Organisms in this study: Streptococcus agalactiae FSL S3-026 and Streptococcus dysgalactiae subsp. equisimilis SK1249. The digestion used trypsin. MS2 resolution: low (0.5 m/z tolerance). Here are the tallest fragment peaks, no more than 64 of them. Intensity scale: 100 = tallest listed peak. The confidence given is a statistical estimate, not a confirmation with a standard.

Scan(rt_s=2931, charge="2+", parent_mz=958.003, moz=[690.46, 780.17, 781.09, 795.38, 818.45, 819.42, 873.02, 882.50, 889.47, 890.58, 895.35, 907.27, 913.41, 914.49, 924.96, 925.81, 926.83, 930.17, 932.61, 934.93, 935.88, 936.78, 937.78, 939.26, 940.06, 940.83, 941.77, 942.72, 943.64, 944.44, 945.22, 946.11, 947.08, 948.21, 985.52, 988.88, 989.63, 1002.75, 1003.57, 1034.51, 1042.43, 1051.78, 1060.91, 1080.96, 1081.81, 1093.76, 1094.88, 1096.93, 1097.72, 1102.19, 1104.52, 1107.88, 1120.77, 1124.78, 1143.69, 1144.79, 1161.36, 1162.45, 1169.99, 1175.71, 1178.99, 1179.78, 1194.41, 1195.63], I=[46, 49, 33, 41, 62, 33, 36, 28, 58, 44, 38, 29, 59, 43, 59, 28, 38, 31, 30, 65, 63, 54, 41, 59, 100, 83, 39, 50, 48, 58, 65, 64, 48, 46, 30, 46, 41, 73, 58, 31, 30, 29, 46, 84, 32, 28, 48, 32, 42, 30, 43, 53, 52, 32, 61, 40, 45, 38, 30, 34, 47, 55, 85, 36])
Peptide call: AVQSGQADGVIAGATITEAR
Match probability: 50%
Peak labels: 690.46 y6, 818.45 y8, 889.47 y9, 1002.75 y10, 913.41 b10, 985.52 y10-NH3, 819.42 y8 isotope, 914.49 b10 isotope, 1003.57 y10 isotope